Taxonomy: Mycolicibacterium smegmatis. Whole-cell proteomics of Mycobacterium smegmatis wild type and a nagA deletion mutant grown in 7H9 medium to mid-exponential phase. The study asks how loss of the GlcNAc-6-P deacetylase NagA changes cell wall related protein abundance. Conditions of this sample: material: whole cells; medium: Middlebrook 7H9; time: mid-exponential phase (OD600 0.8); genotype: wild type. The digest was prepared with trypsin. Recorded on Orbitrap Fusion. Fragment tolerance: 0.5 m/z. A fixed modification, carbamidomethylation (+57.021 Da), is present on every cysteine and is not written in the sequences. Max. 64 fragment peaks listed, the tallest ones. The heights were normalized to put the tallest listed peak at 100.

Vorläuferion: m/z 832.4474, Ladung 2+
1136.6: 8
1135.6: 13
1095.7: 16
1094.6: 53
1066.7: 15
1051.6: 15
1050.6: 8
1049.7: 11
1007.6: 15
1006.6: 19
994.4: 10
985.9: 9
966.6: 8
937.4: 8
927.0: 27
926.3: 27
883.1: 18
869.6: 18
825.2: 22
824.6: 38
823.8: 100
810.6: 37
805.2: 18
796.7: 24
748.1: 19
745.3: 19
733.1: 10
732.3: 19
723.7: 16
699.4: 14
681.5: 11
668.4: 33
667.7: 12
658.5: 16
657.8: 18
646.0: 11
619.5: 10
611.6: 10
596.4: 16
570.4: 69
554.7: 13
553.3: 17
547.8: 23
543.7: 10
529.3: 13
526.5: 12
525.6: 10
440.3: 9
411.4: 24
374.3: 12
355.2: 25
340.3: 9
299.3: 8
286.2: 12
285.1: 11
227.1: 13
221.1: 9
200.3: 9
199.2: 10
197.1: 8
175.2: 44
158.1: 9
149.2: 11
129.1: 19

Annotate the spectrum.
y(1)+ +R at 175.2; y(3)+ +AQ at 374.3; y(5)+ +PV at 570.4; y(6)+ +E at 699.4; y(8)+ +GI at 869.6; y(9)+ +H at 1006.6; y(10)+ +E at 1135.6; b(5)+ at 529.3; b(6)+ +E at 658.5; b(10)+ at 1094.6; y(1)-NH3+ at 158.1; y(2)-NH3+ at 286.2; a(10)+ at 1066.7; b(13)++ or y(6)-H2O+ at 681.5; parent-H2O++ at 823.8; y(9)+ isotope at 1007.6; b(10)+ isotope at 1095.7; y(10)+ isotope at 1136.6

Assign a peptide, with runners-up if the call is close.
* SATLREHGIEPVAQR | very strong

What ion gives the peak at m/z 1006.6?
That's y(9)+ at m/z 1006.6, in other words the last 9 residues (HGIEPVAQR), charge 1+.